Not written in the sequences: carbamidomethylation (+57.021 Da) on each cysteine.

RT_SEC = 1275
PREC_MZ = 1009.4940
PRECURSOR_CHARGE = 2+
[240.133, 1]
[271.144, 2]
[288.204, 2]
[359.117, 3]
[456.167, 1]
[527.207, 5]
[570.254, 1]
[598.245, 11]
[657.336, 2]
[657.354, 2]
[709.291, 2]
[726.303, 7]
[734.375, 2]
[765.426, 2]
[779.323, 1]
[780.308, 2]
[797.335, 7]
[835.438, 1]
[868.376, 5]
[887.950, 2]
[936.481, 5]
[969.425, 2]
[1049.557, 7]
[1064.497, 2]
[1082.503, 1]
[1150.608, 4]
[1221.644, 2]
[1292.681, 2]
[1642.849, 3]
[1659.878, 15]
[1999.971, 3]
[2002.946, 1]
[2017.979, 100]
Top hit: DGADPAAQAATLTTMDTVLR
Match confidence: almost certain
Mods: none; Calculated mass: 2016.9786 Da; Precursor mass error: -2.6 ppm; Matched intensity: 92%; Backbone bonds with an ion: 13 of 19; Taxon: Akkermansia muciniphila; Residues the ladder does not order: D1-A3, M15-V18, L19-R20
Peak identities: 288.204 y2 | 734.375 y6 | 835.438 y7 | 936.481 y8 | 1049.557 y9 | 1150.608 y10 | 1221.644 y11 | 1292.681 y12 | 1659.878 y16 | 887.950 y17²⁺ | 359.117 b4 | 456.167 b5 | 527.207 b6 | 598.245 b7 | 726.303 b8 | 797.335 b9 | 868.376 b10 | 969.425 b11 | 1082.503 b12 | 1642.849 y16-NH3 | 779.323 b9-H2O | 780.308 b9-NH3 | 1064.497 b12-H2O | 2017.979 prec | 240.133 internal PAA

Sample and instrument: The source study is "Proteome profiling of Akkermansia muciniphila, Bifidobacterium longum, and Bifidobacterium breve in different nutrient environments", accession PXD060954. The material is from Akkermansia muciniphila ATCC BAA-835. The proteins underwent trypsin digestion. Spectra from timsTOF Pro.